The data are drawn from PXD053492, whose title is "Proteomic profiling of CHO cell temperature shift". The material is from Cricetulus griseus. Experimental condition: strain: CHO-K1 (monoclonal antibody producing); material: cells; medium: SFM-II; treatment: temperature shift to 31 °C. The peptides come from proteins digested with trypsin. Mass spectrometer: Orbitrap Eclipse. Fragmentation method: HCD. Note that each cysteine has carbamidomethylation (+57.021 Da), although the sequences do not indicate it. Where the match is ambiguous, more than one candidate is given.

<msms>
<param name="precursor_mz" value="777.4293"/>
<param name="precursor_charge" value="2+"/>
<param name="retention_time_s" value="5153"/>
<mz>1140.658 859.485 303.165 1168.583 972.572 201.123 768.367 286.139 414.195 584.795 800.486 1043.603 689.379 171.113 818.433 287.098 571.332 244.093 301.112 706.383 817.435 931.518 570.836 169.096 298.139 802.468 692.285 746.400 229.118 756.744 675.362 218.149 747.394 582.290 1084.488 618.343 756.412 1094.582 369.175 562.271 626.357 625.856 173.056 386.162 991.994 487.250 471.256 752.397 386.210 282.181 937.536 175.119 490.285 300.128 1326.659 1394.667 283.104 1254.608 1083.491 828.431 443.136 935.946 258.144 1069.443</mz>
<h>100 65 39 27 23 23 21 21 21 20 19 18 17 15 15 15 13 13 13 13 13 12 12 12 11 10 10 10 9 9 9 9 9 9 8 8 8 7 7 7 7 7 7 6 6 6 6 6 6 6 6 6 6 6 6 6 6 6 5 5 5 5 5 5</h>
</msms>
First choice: LGDQPAIGLAQTLEK [99%]
PTMs: none | Monoisotopic mass: 1552.8461 Da | Precursor mass error: -1.3 ppm | Bond coverage: 10 of 14 | Neutral mass: 1552.844 Da | Order not shown by the fragments: L1-G2, T12-K15
Fragment annotation:
mz,ion
169.096,int PA
171.113,b2
173.056,int GD
244.093,int DQ
258.144,a3
282.181,int PAI
286.139,b3
301.112,int GDQ
414.195,b4
490.285,y4
570.836,y11^2+
582.290,b6
618.343,y5
625.856,y12-18^2+
626.357,y12-17^2+
689.379,y6
752.397,b8
802.468,y7
859.485,y8
972.572,y9
1043.603,y10
1140.658,y11